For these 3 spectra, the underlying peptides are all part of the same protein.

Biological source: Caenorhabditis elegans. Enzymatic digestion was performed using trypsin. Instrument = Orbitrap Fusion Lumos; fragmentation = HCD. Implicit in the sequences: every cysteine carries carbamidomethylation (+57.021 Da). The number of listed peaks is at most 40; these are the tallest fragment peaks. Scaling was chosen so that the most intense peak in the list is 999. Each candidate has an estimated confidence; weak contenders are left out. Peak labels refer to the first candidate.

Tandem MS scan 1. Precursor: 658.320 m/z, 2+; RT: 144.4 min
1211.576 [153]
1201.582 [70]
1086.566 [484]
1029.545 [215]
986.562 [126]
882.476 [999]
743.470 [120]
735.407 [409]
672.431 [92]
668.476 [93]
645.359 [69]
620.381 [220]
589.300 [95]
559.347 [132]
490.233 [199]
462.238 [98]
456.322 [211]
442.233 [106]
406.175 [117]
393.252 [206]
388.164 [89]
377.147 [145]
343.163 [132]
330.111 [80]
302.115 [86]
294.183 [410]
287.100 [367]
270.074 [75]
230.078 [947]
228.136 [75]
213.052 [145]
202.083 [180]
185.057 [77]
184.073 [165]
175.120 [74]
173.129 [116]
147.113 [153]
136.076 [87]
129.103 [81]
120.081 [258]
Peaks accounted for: 147.113 is y1 +K | 294.183 is y2 +F | 393.252 is y3 +V | 620.381 is y5 +NL | 735.407 is y6 +D | 882.476 is y7 +F | 1029.545 is y8 +F | 1086.566 is y9 +G | 230.078 is b2 +ND | 287.100 is b3 +G | 129.103 is y1-H2O | 213.052 is b2-NH3 | 270.074 is b3-NH3 | 202.083 is a2 | 228.136 is int(NL) | 343.163 is int(DNL) | 377.147 is int(FDN) | 442.233 is int(DNLV) | 490.233 is int(FDNL) | 120.081 is immonium F
Interpretation: NDGFFDNLVFK (near certain, 99%)

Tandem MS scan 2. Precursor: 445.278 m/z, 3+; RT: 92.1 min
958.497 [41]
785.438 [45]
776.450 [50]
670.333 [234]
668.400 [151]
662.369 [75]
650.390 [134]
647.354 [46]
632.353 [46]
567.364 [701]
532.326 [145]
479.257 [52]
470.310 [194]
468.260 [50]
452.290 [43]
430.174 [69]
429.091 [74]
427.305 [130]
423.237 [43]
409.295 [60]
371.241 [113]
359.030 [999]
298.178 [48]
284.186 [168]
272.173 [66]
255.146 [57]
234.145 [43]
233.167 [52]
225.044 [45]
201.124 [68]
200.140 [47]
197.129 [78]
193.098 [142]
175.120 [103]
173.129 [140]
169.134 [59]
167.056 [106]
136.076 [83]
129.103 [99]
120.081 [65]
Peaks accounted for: 175.120 is y1 +R | 272.173 is y2 +P | 371.241 is y3 +V | 470.310 is y4 +V | 567.364 is y5 +P | 284.186 is y5(2+) | 668.400 is b6 | 255.146 is y2-NH3 | 650.390 is b6-H2O | 298.178 is int(PTV)
Interpretation: ELKPTVVPVVPR (near certain, 99%)

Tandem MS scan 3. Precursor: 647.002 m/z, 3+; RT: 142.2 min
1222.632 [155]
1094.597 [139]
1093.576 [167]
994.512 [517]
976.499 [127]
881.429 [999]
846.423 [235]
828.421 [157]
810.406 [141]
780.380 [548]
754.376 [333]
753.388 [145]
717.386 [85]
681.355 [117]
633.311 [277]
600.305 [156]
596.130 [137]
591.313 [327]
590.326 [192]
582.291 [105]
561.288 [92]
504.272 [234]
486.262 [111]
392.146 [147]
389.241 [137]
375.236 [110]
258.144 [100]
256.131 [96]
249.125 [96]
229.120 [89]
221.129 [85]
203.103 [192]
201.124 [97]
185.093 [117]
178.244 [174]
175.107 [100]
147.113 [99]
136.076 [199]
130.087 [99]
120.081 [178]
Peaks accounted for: 147.113 is y1 +K | 389.241 is y3 +LE | 504.272 is y4 +D | 633.311 is y5 +E | 780.380 is y6 +F | 881.429 is y7 +T | 994.512 is y8 +L | 1093.576 is y9 +V | 1222.632 is y10 +E | 203.103 is b2 +TT | 561.288 is b6 | 717.386 is b8 +GV | 846.423 is b9 +E | 130.087 is y1-NH3 | 258.144 is y2-H2O | 486.262 is y4-H2O | 976.499 is y8-H2O | 185.093 is b2-H2O | 256.131 is b3-H2O | 600.305 is b7-H2O | 175.107 is a2 | 201.124 is int(SL) | 221.129 is int(TF-CO) | 229.120 is int(VE) | 249.125 is int(TF) | 392.146 is int(FED) | 120.081 is immonium F
Interpretation: TTASSLGVEVLTFEDLEK (near certain, 99%)

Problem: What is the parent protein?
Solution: Long-chain-fatty-acid--CoA ligase (acs-13, V6CLI5).

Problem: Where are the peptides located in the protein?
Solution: TTASSLGVEVLTFEDLEK (264-281), ELKPTVVPVVPR (385-396), NDGFFDNLVFK (437-447).

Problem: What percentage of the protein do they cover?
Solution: The protein has 726 residues and they cover 41 of them (6%).